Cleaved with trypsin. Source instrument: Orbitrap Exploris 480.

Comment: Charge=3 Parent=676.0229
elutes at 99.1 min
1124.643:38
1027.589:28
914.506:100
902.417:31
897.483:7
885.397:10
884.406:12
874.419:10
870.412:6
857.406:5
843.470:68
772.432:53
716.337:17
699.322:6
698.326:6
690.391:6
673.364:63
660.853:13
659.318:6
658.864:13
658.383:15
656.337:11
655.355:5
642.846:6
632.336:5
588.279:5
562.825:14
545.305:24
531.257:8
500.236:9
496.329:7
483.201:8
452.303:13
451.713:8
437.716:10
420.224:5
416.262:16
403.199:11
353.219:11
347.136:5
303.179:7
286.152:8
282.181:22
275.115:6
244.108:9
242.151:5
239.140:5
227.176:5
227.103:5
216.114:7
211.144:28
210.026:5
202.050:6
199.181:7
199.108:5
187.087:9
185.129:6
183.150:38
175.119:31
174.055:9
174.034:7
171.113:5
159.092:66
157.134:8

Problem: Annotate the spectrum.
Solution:
157.134 → a2
159.092 → imm(W)
171.113 → internal AV
175.119 → y1
183.150 → internal PL-CO
185.129 → b2
211.144 → internal PL
216.114 → internal GW-CO
242.151 → internal LQ
244.108 → internal GW
282.181 → internal PLA
286.152 → y2-NH3
303.179 → y2
347.136 → internal W[+31.9898]Q
353.219 → internal PLAA
403.199 → b3
416.262 → y3
531.257 → b4
545.305 → y4
562.825 → y10++
588.279 → b5
655.355 → y5-H2O
656.337 → y5-NH3
659.318 → b6
673.364 → y5
698.326 → b7-H2O
716.337 → b7
772.432 → y6
843.470 → y7
874.419 → a8
884.406 → b8-H2O
885.397 → b8-NH3
897.483 → y8-NH3
902.417 → b8
914.506 → y8
1027.589 → y9
1124.643 → y10

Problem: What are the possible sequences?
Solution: LAW[+31.9898]QGAGWPLAAVQELQR (confidence 90%)

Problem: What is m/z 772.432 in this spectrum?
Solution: The peak at m/z 772.432 is assigned to y6, which represents the last 6 residues (VQELQR), charge 1+.

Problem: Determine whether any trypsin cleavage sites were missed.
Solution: None were missed.

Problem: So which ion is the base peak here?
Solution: The ion y8 gives the peak at m/z 914.506; it corresponds to the last 8 residues (AAVQELQR), charge 1+.